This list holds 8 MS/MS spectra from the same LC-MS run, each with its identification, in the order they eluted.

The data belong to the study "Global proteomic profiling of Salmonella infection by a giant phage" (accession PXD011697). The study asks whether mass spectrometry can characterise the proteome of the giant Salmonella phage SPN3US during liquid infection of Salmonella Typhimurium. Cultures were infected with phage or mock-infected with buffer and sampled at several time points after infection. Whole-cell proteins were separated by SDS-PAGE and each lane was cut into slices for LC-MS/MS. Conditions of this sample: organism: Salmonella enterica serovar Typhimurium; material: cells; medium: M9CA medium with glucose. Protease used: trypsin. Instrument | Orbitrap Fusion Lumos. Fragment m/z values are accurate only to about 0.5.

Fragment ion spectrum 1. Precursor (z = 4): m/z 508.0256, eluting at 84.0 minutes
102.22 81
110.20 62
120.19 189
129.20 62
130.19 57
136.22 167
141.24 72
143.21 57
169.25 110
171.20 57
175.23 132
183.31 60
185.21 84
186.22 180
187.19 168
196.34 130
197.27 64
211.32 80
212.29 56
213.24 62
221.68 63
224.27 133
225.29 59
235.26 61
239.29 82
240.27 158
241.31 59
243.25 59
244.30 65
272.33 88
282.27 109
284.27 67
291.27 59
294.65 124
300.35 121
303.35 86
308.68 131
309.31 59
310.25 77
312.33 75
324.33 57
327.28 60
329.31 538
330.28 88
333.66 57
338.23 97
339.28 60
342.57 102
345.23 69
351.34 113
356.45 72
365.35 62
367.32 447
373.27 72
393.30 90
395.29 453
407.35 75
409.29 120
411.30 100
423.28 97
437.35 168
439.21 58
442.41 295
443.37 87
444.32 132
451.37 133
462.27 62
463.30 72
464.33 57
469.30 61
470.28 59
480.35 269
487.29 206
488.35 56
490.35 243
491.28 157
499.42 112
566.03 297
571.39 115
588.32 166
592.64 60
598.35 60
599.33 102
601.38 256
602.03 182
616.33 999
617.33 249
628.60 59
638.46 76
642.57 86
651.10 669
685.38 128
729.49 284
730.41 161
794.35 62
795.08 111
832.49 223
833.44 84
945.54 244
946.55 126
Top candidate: TRDNEIVAK[Carbamidomethyl]LFNELGPR
ID confidence: highly likely, 90%
Competing matches: none in contention
Assignments:
120.19  F immonium
175.23  y1
221.68  y4++
272.33  y2
308.68  b5++
329.31  y3
345.23  a3
373.27  b3
442.41  y4
443.37  y4 13C
469.30  b4-H2O
487.29  b4
488.35  b4 13C
566.03  y9++
571.39  y5
588.32  a5
598.35  b5-H2O
599.33  b5-NH3 or b10++
601.38  y10++
616.33  b5
617.33  b5 13C
651.10  y11++
685.38  y6
729.49  b6
730.41  b6 13C
832.49  y7
833.44  y7 13C
945.54  y8
946.55  y8 13C

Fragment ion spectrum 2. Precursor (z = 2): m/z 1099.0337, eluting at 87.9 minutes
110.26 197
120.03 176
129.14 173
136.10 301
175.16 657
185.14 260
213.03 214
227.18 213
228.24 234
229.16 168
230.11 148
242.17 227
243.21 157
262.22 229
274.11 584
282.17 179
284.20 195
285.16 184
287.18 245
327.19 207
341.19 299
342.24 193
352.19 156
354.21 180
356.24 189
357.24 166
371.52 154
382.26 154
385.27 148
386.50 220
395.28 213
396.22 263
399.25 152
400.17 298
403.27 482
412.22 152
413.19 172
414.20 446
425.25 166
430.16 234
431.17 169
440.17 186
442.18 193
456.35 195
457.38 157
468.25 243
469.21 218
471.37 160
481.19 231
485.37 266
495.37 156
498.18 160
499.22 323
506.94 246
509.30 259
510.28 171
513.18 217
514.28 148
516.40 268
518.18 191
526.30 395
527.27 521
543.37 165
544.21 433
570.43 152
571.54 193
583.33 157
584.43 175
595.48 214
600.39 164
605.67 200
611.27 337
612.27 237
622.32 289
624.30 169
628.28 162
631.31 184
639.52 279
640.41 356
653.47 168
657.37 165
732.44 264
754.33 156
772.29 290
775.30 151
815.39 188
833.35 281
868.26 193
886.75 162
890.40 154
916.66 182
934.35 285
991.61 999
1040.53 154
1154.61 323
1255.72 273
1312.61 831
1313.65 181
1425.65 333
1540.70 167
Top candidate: GSN[Deamidated]GNLLDLGTYGTTTLDEVR
ID confidence: highly likely, 85%
Competing matches: none in contention
Assignments:
136.10  Y immonium
175.16  y1
242.17  b3-H2O
274.11  y2
385.27  y3-H2O
403.27  y3
413.19  b5-H2O
414.20  b5-NH3
518.18  y4
526.30  b6-H2O
527.27  b6-NH3
544.21  b6
628.28  y11++
631.31  y5
640.41  b7-NH3
657.37  b7
732.44  y6
754.33  b8-H2O
772.29  b8
815.39  y7-H2O
833.35  y7
868.26  b9-NH3
934.35  y8
991.61  y9
1154.61  y10
1255.72  y11
1312.61  y12
1313.65  y12 13C
1425.65  y13
1540.70  y14

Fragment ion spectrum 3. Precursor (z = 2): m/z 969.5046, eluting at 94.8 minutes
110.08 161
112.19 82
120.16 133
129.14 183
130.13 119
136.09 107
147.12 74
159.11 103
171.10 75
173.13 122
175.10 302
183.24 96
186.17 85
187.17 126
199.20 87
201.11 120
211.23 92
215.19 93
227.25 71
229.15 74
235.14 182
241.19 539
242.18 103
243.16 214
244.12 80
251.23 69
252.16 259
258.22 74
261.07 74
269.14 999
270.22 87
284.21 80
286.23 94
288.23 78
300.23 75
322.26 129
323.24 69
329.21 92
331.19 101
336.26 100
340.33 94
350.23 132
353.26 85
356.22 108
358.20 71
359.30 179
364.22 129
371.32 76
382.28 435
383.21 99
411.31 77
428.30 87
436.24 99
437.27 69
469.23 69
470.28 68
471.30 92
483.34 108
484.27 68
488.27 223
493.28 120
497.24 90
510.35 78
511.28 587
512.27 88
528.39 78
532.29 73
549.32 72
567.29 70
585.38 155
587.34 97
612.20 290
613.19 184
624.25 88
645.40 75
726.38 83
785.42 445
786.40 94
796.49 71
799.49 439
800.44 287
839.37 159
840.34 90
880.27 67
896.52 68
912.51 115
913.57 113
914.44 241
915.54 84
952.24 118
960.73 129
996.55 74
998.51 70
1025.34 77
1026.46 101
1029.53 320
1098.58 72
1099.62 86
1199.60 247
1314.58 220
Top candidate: [Delta:H(2)C(2)]-ELLEIDGLDEPTVEALR
ID confidence: highly likely, 85%
Competing matches: none in contention
Assignments:
175.10  y1
241.19  a2
251.23  b2-H2O
269.14  b2
288.23  y2
359.30  y3
364.22  b3-H2O
382.28  b3
383.21  b3 13C
483.34  a4
488.27  y4
493.28  b4-H2O
511.28  b4
512.27  b4 13C
587.34  y5
624.25  b5
785.42  y7
786.40  y7 13C
796.49  b7
896.52  y8-H2O
914.44  y8
915.54  y8 13C
960.73  p-H2O++
996.55  a9
1029.53  y9
1199.60  y11
1314.58  y12

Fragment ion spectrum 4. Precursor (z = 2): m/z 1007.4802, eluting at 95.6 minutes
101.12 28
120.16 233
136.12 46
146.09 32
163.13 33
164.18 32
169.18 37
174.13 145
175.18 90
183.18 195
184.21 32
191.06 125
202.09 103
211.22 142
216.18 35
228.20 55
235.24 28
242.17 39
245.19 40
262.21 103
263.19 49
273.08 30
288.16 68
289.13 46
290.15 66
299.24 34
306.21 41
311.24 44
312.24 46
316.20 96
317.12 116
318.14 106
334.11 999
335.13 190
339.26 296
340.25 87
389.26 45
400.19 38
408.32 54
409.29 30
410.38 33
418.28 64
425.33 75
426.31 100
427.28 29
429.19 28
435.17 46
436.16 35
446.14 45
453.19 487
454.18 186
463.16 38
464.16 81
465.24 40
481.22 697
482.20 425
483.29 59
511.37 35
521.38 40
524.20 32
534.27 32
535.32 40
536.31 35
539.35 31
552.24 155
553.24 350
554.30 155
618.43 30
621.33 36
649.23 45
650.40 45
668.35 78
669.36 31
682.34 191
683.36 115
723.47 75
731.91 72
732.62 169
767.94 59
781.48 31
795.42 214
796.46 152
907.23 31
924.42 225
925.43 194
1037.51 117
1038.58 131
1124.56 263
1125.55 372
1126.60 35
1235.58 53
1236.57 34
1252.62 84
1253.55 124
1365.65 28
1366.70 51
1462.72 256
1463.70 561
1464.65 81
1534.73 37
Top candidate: W[Dioxidation]DFAPLQSLELEAGYSR
ID confidence: highly likely, 90%
Competing matches: none in contention
Assignments:
120.16  F immonium
136.12  Y immonium
191.06  a1
245.19  y2-NH3
262.21  y2
306.21  a2
316.20  b2-H2O
317.12  b2-NH3
334.11  b2
425.33  y3
453.19  a3
463.16  b3-H2O
464.16  y4-H2O or b3-NH3
481.22  b3
524.20  a4
534.27  b4-H2O
535.32  y5-H2O
552.24  b4
553.24  y5
554.30  y5 13C
621.33  a5
649.23  b5
682.34  y6
731.91  y13++
795.42  y7
924.42  y8
1037.51  y9
1124.56  y10
1235.58  y11-NH3
1236.57  y11-NH3 13C
1252.62  y11
1365.65  y12
1462.72  y13

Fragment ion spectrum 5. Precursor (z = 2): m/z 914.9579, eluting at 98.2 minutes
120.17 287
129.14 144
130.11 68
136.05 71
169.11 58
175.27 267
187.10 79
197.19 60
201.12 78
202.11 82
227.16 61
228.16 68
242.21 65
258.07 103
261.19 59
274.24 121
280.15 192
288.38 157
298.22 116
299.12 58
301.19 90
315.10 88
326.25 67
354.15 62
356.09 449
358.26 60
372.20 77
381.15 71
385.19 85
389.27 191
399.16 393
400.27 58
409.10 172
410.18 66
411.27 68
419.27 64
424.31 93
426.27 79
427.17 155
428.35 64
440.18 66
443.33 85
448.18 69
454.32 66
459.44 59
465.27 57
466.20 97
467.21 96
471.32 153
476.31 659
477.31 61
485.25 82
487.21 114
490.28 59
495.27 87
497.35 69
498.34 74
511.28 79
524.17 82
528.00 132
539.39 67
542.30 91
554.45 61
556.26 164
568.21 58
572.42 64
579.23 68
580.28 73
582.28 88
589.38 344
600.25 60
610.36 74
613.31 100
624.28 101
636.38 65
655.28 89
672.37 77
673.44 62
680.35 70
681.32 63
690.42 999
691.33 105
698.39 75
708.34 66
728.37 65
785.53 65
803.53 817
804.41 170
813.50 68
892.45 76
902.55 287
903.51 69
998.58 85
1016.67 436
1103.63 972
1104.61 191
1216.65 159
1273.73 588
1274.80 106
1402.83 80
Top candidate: FC[Trioxidation]GAEGLSNVITLSTLR
ID confidence: highly likely, 90%
Competing matches: none in contention
Assignments:
175.27  y1
288.38  y2
299.12  b2
356.09  b3
372.20  y3-NH3
389.27  y3
399.16  a4
409.10  b4-H2O
410.18  b4-H2O 13C
427.17  b4
476.31  y4
477.31  y4 13C
556.26  b5
572.42  y5-NH3
589.38  y5
613.31  b6
672.37  y6-H2O
690.42  y6
691.33  y6 13C
698.39  a7
708.34  b7-H2O
785.53  y7-H2O
803.53  y7
804.41  y7 13C
902.55  y8
903.51  y8 13C
998.58  y9-H2O
1016.67  y9
1103.63  y10
1104.61  y10 13C
1216.65  y11
1273.73  y12
1274.80  y12 13C
1402.83  y13

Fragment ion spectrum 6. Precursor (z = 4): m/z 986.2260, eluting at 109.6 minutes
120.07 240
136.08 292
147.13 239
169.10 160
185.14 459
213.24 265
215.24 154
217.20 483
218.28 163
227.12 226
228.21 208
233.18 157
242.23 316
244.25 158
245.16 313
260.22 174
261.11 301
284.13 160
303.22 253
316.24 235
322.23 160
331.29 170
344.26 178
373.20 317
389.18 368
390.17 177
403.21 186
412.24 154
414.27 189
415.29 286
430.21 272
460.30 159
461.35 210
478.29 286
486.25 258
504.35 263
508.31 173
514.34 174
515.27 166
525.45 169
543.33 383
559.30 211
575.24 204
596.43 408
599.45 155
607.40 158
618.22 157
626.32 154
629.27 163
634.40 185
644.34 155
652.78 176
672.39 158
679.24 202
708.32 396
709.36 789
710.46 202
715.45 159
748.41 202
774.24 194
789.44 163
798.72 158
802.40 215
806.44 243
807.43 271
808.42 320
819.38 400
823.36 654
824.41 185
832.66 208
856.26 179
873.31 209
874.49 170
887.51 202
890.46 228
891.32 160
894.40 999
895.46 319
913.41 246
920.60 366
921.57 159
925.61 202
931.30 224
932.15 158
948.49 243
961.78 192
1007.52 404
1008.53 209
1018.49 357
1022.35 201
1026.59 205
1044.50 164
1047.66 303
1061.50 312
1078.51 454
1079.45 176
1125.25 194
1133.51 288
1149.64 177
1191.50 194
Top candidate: VIC[Carbamidomethyl]GITADTIM[Oxidation]LQPFPEYNAAQVDEAALADTEW[Dioxidation]LK
ID confidence: highly likely, 90%
Competing matches: none in contention
Assignments:
120.07  F immonium
136.08  Y immonium
147.13  y1
185.14  a2
213.24  b2
242.23  y2-H2O
260.22  y2
373.20  b3
412.24  b4-H2O or y6++
430.21  b4
460.30  y3-H2O
478.29  y3
543.33  b5
607.40  y4
626.32  b6-H2O
644.34  b6
708.32  y5
715.45  b7
823.36  y6
824.41  y6 13C
894.40  y7
895.46  y7 13C
913.41  b9-H2O
1007.52  y8
1008.53  y8 13C
1044.50  b10
1061.50  y9-NH3
1078.51  y9
1079.45  y9 13C
1133.51  y20++
1149.64  y10
1191.50  b11

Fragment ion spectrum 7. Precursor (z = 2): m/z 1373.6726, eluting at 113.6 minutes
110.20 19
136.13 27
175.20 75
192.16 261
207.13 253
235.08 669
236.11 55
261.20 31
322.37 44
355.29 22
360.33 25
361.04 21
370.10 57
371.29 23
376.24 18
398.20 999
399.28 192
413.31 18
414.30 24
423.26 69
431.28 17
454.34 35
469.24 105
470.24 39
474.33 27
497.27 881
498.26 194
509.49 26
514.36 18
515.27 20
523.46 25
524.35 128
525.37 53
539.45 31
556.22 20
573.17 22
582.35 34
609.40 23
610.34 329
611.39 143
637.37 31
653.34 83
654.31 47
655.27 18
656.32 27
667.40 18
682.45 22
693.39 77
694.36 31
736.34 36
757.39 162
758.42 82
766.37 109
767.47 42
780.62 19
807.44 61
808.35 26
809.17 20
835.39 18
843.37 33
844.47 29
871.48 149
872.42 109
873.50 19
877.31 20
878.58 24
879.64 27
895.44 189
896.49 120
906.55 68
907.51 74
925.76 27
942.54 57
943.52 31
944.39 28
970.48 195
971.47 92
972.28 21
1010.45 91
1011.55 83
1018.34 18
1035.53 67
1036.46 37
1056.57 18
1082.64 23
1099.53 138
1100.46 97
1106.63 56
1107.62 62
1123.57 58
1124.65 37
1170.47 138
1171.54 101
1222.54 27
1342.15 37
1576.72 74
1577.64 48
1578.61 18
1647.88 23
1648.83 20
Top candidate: [Delta:H(2)C(2)]-AHYVLM[Oxidation]NVEAPQEVIDELETTFR
ID confidence: highly likely, 90%
Competing matches: none in contention
Assignments:
136.13  Y immonium
175.20  y1
207.13  a2
235.08  b2
370.10  a3
398.20  b3
399.28  b3 13C
423.26  y3
469.24  a4
497.27  b4
498.26  b4 13C
524.35  y4
525.37  y4 13C
582.35  a5
610.34  b5
611.39  b5 13C
653.34  y5
654.31  y5 13C
757.39  b6
758.42  b6 13C
766.37  y6
767.47  y6 13C
843.37  a7
871.48  b7
895.44  y7
896.49  y7 13C
942.54  a8
970.48  b8
971.47  b8 13C
1010.45  y8
1082.64  b9-NH3
1099.53  b9
1100.46  b9 13C
1106.63  y9-NH3
1123.57  y9
1124.65  y9 13C
1170.47  b10
1171.54  b10 13C
1222.54  y10
1576.72  y13
1577.64  y13 13C
1647.88  y14
1648.83  y14 13C

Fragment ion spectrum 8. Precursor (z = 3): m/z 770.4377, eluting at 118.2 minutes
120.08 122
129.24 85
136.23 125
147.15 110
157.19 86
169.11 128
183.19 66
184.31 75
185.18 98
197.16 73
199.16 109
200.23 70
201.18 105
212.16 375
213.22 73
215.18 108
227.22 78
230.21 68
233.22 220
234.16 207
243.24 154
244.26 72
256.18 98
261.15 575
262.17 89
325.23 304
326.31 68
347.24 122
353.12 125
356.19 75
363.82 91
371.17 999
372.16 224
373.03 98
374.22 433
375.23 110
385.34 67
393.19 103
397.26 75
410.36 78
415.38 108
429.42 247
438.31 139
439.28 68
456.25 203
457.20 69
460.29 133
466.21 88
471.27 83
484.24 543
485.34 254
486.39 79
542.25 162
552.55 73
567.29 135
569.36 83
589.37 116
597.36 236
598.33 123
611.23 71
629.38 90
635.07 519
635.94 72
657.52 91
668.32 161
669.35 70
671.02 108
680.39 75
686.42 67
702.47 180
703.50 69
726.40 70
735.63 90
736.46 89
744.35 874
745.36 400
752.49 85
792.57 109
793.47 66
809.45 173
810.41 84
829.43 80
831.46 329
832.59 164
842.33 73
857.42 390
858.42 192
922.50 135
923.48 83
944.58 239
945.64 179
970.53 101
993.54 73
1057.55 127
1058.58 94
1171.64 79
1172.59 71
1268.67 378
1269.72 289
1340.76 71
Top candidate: [Delta:H(2)C(2)]-YALPASDIIAPNLIELEILSK
ID confidence: highly likely, 85%
Competing matches: none in contention
Assignments:
136.23  Y immonium
147.15  y1
233.22  a2
234.16  y2
261.15  b2
347.24  y3
356.19  b3-H2O
374.22  b3
375.23  b3 13C
460.29  y4
471.27  b4
542.25  b5
589.37  y5
611.23  b6-H2O
629.38  b6
635.07  y11++
702.47  y6
703.50  y6 13C
726.40  b7-H2O
744.35  b7
745.36  b7 13C
829.43  a8
831.46  y7
832.59  y7 13C
857.42  b8
858.42  b8 13C
944.58  y8
945.64  y8 13C
970.53  b9
1057.55  y9
1058.58  y9 13C
1171.64  y10
1172.59  y10 13C
1268.67  y11
1269.72  y11 13C